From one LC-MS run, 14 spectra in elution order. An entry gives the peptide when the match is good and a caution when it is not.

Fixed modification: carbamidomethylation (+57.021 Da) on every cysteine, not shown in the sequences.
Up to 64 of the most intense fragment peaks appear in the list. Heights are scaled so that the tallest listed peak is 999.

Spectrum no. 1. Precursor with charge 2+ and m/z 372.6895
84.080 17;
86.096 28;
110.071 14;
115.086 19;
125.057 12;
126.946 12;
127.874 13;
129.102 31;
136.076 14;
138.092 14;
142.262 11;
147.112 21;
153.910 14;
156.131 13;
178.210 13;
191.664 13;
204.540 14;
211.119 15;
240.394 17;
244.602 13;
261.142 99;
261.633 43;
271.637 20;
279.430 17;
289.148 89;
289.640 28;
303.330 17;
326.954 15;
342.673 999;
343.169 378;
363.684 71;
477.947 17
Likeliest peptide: unidentified

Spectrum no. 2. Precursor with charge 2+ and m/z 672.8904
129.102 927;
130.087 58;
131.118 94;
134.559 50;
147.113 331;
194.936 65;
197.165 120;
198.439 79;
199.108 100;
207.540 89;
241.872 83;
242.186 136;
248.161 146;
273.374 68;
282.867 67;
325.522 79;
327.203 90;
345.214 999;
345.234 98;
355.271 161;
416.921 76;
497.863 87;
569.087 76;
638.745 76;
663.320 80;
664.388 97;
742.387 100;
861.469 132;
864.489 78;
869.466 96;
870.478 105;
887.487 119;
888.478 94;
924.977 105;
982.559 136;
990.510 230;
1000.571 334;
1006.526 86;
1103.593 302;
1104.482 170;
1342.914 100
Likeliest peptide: KLITTIDNAVEK
Confidence: more likely than not, 75%
Other candidates: none in contention
Fragment assignments:
129.102 927 y1-H2O+;
130.087 58 y1-NH3+;
131.118 94 unassigned;
134.559 50 unassigned;
147.113 331 y1+;
194.936 65 unassigned;
197.165 120 unassigned;
198.439 79 unassigned;
199.108 100 unassigned;
207.540 89 unassigned;
241.872 83 unassigned;
242.186 136 b2+;
248.161 146 unassigned;
273.374 68 unassigned;
282.867 67 unassigned;
325.522 79 unassigned;
327.203 90 unassigned;
345.214 999 unassigned;
345.234 98 unassigned;
355.271 161 b3+;
416.921 76 unassigned;
497.863 87 unassigned;
569.087 76 unassigned;
638.745 76 unassigned;
663.320 80 unassigned;
664.388 97 unassigned;
742.387 100 unassigned;
861.469 132 unassigned;
864.489 78 unassigned;
869.466 96 unassigned;
870.478 105 unassigned;
887.487 119 unassigned;
888.478 94 unassigned;
924.977 105 unassigned;
982.559 136 unassigned;
990.510 230 y9+;
1000.571 334 unassigned;
1006.526 86 unassigned;
1103.593 302 y10+;
1104.482 170 unassigned;
1342.914 100 unassigned

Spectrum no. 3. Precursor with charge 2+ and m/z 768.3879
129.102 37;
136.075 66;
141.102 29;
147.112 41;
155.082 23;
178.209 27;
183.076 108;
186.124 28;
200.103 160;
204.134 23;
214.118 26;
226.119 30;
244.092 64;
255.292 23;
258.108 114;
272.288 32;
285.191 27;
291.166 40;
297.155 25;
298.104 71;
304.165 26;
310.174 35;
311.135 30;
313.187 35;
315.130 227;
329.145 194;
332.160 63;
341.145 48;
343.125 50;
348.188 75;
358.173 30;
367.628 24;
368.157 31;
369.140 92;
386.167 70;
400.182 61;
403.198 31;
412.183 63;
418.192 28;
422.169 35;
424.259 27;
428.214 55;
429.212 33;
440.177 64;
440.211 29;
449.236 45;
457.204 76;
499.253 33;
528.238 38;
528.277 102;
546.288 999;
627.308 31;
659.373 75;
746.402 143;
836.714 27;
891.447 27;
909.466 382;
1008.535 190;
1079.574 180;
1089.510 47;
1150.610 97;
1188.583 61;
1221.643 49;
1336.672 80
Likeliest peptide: no reliable match

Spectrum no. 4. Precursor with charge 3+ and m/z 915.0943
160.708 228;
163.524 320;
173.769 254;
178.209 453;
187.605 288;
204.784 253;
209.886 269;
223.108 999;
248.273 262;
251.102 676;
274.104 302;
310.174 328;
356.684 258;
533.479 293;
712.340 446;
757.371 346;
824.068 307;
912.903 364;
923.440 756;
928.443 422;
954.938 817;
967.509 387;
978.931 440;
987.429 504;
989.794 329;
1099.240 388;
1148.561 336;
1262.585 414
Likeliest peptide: no confident match

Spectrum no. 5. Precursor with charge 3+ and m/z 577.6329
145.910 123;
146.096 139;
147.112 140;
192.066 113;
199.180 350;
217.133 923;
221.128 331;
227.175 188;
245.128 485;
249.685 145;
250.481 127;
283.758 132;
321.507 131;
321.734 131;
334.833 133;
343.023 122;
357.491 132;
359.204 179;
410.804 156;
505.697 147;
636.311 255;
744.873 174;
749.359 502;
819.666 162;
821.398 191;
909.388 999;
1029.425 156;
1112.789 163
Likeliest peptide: not identified

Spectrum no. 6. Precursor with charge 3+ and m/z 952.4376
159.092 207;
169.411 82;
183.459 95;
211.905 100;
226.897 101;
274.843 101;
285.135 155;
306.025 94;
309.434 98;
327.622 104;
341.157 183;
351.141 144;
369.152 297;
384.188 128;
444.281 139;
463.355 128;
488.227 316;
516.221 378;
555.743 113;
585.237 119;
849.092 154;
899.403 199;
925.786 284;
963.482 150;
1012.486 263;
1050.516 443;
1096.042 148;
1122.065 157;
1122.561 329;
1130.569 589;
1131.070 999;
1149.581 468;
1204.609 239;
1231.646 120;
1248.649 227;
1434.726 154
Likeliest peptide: not identified

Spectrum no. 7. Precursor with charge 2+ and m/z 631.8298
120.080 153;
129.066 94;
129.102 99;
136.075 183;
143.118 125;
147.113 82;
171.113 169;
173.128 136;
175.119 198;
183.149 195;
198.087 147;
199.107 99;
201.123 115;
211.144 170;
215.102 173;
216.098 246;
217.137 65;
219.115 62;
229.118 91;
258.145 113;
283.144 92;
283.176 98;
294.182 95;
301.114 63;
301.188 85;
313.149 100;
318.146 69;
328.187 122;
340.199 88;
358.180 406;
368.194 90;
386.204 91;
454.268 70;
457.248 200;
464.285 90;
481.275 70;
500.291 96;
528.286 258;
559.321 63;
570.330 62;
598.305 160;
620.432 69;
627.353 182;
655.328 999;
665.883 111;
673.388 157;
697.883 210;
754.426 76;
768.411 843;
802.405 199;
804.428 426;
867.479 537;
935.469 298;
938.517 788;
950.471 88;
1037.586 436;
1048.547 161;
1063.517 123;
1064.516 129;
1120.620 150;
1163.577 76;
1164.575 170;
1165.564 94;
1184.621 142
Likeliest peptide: VDIMMNEGLLK
Confidence: highly likely, 90%
Other candidates: none in contention
Mods: none; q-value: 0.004; Protein: tRNA dimethylallyltransferase (miaA, A5FE96); Taxon: Flavobacterium johnsoniae
Fragment assignments:
120.080 153 unassigned;
129.066 94 unassigned;
129.102 99 y1-H2O+;
136.075 183 unassigned;
143.118 125 unassigned;
147.113 82 y1+;
171.113 169 unassigned;
173.128 136 unassigned;
175.119 198 unassigned;
183.149 195 unassigned;
198.087 147 unassigned;
199.107 99 unassigned;
201.123 115 unassigned;
211.144 170 unassigned;
215.102 173 b2+;
216.098 246 unassigned;
217.137 65 unassigned;
219.115 62 unassigned;
229.118 91 unassigned;
258.145 113 unassigned;
283.144 92 unassigned;
283.176 98 unassigned;
294.182 95 unassigned;
301.114 63 unassigned;
301.188 85 unassigned;
313.149 100 unassigned;
318.146 69 unassigned;
328.187 122 b3+;
340.199 88 unassigned;
358.180 406 unassigned;
368.194 90 unassigned;
386.204 91 unassigned;
454.268 70 unassigned;
457.248 200 unassigned;
464.285 90 unassigned;
481.275 70 unassigned;
500.291 96 unassigned;
528.286 258 unassigned;
559.321 63 unassigned;
570.330 62 unassigned;
598.305 160 unassigned;
620.432 69 unassigned;
627.353 182 unassigned;
655.328 999 unassigned;
665.883 111 unassigned;
673.388 157 y6+;
697.883 210 unassigned;
754.426 76 unassigned;
768.411 843 unassigned;
802.405 199 unassigned;
804.428 426 y7+;
867.479 537 unassigned;
935.469 298 y8+;
938.517 788 unassigned;
950.471 88 unassigned;
1037.586 436 unassigned;
1048.547 161 y9+;
1063.517 123 unassigned;
1064.516 129 unassigned;
1120.620 150 unassigned;
1163.577 76 y10+;
1164.575 170 unassigned;
1165.564 94 unassigned;
1184.621 142 unassigned
Another precursor seems to contribute: AGSLGLPLM(+15.99)VAVIGGQTHR (3+), giving b2+ 129.07, y1+ 175.12, b3+ 216.10, b5+ 386.20, y5+ 598.31, y6+ 655.33, y7+ 768.41, y8+ 867.48, y9+ 938.52, y10+ 1037.59, y11+ 1184.62

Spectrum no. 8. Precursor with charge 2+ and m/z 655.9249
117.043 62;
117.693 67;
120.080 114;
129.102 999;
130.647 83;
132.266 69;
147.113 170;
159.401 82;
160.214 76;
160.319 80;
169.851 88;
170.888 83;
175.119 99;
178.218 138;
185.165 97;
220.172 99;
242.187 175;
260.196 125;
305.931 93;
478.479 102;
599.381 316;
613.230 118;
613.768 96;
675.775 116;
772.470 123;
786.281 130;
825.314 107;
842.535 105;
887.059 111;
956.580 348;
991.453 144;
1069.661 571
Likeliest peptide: IKLNIDQLLIK
Confidence: highly likely, 95%
Other candidates: none in contention
Mods: none; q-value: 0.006; Protein: Uncharacterized protein (Fjoh_2356, A5FHD7); Taxon: Flavobacterium johnsoniae
Fragment assignments:
117.043 62 unassigned;
117.693 67 unassigned;
120.080 114 unassigned;
129.102 999 y1-H2O+;
130.647 83 unassigned;
132.266 69 unassigned;
147.113 170 y1+;
159.401 82 unassigned;
160.214 76 unassigned;
160.319 80 unassigned;
169.851 88 unassigned;
170.888 83 unassigned;
175.119 99 unassigned;
178.218 138 unassigned;
185.165 97 unassigned;
220.172 99 unassigned;
242.187 175 b2+;
260.196 125 y2+;
305.931 93 unassigned;
478.479 102 unassigned;
599.381 316 y10++;
613.230 118 unassigned;
613.768 96 unassigned;
675.775 116 unassigned;
772.470 123 unassigned;
786.281 130 unassigned;
825.314 107 unassigned;
842.535 105 y7+;
887.059 111 unassigned;
956.580 348 y8+;
991.453 144 unassigned;
1069.661 571 y9+

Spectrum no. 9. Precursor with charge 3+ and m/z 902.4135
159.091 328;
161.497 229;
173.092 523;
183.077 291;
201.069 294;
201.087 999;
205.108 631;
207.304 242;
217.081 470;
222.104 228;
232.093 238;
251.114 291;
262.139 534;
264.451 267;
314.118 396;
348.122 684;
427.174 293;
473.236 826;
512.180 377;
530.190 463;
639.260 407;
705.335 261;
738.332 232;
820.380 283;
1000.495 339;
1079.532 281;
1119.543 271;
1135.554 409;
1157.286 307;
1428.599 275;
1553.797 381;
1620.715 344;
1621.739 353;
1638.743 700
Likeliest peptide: EAMSEMIFKPLGMTHTYVFDDDK
Confidence: highly likely, 90%
Other candidates: none in contention
Mods: none; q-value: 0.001; Protein: Beta-lactamase (Fjoh_4788, A5FAH8); Taxon: Flavobacterium johnsoniae
Fragment assignments:
159.091 328 unassigned;
161.497 229 unassigned;
173.092 523 a2+;
183.077 291 b2-H2O+;
201.069 294 unassigned;
201.087 999 b2+;
205.108 631 unassigned;
207.304 242 unassigned;
217.081 470 int. SE;
222.104 228 unassigned;
232.093 238 unassigned;
251.114 291 unassigned;
262.139 534 y2+;
264.451 267 unassigned;
314.118 396 b3-H2O+;
348.122 684 int. MSE;
427.174 293 int. GMTH;
473.236 826 unassigned;
512.180 377 unassigned;
530.190 463 b5-H2O+;
639.260 407 y5+;
705.335 261 unassigned;
738.332 232 y6+;
820.380 283 unassigned;
1000.495 339 unassigned;
1079.532 281 y18++;
1119.543 271 unassigned;
1135.554 409 unassigned;
1157.286 307 unassigned;
1428.599 275 y12+;
1553.797 381 unassigned;
1620.715 344 y14-H2O+;
1621.739 353 unassigned;
1638.743 700 y14+

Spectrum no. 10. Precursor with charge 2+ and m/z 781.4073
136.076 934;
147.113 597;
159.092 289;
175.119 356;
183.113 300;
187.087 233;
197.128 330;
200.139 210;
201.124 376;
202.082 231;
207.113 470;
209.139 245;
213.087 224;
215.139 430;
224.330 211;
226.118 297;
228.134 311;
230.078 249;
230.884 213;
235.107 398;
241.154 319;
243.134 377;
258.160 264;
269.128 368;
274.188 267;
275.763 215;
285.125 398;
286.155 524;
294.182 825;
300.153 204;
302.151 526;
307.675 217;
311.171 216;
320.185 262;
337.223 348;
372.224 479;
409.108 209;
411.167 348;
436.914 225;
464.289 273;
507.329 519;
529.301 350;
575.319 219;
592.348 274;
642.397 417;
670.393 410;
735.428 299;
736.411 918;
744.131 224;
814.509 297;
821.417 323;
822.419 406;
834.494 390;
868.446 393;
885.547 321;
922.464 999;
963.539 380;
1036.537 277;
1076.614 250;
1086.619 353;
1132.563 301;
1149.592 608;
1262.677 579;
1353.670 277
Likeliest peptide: no reliable match

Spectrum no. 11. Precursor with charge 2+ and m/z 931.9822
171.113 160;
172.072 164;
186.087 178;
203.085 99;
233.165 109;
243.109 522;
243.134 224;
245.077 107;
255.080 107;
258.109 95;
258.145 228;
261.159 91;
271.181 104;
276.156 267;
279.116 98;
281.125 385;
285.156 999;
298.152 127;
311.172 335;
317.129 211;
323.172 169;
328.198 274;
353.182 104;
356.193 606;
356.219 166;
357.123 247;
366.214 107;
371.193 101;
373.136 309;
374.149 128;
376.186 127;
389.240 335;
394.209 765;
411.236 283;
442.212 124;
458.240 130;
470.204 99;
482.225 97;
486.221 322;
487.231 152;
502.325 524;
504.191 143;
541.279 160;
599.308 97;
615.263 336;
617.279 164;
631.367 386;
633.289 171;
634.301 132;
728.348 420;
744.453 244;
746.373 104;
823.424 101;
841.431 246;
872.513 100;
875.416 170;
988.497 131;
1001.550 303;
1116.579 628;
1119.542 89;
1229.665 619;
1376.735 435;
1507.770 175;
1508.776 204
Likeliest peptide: unknown

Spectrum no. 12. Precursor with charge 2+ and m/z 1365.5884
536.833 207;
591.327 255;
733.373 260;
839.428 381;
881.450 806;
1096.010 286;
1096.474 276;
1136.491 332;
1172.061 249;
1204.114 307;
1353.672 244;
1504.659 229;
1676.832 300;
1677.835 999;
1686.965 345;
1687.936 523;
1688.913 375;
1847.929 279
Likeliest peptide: unidentified

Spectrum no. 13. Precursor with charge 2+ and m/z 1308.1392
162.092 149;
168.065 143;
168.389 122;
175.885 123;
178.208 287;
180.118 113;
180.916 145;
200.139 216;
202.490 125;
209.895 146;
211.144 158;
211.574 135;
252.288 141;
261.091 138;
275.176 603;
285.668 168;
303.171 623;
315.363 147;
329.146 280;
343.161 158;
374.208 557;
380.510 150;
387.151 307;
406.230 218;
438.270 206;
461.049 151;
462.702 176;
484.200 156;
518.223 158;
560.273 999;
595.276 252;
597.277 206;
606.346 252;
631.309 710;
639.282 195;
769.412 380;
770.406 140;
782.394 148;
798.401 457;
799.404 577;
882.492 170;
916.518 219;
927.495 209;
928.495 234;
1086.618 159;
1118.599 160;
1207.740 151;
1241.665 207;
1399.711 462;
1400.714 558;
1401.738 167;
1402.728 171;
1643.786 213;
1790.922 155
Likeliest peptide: not identified

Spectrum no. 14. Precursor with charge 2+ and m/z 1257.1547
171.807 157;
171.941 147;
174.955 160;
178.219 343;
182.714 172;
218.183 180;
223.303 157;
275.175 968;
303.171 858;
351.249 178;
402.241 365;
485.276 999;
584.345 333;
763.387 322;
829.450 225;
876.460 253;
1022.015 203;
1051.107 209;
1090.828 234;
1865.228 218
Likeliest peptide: no confident match

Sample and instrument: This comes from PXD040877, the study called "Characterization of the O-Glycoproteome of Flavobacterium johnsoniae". Sample: Flavobacterium johnsoniae UW101. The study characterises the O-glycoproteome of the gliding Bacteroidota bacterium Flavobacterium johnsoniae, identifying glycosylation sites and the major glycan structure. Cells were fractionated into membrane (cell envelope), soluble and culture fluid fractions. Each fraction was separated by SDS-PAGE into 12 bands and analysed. Conditions of this sample: strain: UW101; extract: SDS-PAGE gel bands, trypsin digest. Peptides were generated by digestion with trypsin. Data acquired on Orbitrap Fusion Lumos.